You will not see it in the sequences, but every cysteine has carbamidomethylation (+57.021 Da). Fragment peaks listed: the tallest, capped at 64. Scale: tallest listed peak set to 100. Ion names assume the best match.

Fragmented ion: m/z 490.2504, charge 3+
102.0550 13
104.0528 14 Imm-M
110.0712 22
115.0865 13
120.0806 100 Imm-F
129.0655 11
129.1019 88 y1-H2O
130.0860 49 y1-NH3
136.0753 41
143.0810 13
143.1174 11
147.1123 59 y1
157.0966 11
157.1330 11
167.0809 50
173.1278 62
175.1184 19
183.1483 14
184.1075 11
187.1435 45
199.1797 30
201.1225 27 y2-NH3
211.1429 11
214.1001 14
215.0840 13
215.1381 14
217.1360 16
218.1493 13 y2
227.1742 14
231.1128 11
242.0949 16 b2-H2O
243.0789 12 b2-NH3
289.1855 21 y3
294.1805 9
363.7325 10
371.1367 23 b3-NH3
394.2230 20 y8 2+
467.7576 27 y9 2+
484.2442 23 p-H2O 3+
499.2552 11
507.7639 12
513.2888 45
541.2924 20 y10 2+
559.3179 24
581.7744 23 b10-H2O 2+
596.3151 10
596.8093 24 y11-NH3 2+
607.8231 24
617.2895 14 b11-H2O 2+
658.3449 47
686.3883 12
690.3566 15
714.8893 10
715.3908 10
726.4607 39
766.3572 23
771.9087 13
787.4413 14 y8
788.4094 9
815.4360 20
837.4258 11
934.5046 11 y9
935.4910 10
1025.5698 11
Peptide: QMQFFGARVN(deam)AAK (0.90)
PTMs: deamidation on N10
Molecular formula: C65H101N19O18S
Precursor mass error: +0.1 ppm
Matched intensity: 41%
Bonds covered: 6 of 12
Residues whose order the peaks leave open: Q1-Q3, G6-N10

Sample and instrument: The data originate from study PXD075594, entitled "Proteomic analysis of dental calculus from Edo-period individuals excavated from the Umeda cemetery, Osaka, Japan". Sample conditions: organism: Homo sapiens; material: dental calculus (archaeological). Peptides were produced with trypsin as the protease. Fragmentation: HCD; instrument: Q Exactive Plus.